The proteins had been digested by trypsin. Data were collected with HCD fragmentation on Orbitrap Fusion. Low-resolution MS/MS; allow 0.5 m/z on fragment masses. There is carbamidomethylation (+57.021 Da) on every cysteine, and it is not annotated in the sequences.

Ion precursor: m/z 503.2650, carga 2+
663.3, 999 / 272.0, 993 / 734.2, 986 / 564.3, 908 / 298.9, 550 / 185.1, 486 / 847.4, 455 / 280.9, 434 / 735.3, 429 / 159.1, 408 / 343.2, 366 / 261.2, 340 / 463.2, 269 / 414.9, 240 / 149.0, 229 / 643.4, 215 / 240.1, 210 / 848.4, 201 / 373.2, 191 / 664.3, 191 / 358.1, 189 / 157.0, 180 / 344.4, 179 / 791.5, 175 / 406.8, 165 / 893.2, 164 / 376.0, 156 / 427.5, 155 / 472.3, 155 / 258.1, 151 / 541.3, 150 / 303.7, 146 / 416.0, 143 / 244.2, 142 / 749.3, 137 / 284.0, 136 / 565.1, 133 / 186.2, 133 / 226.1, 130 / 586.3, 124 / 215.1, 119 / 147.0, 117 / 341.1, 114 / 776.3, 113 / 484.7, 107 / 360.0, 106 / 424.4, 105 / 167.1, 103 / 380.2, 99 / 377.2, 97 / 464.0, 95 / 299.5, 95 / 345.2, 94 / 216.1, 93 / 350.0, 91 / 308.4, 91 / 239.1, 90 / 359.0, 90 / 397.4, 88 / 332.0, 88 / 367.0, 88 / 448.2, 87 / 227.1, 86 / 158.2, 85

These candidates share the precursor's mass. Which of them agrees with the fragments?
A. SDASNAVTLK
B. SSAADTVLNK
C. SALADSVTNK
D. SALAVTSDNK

Best fit: D
Totals of matched b and y ions: 2 for A, 4 for B, 10 for C and 13 for D.

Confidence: secure
What each peak is:
147.0: y1+
261.2: y2+
463.2: y4+
564.3: y5+
663.3: y6+
734.2: y7+
847.4: y8+
159.1: b2+
272.0: b3+
343.2: b4+
244.2: a3+
424.4: y8++ or b5-H2O+
464.0: y4+ iso1
565.1: y5+ iso1
664.3: y6+ iso1
735.3: y7+ iso1
848.4: y8+ iso1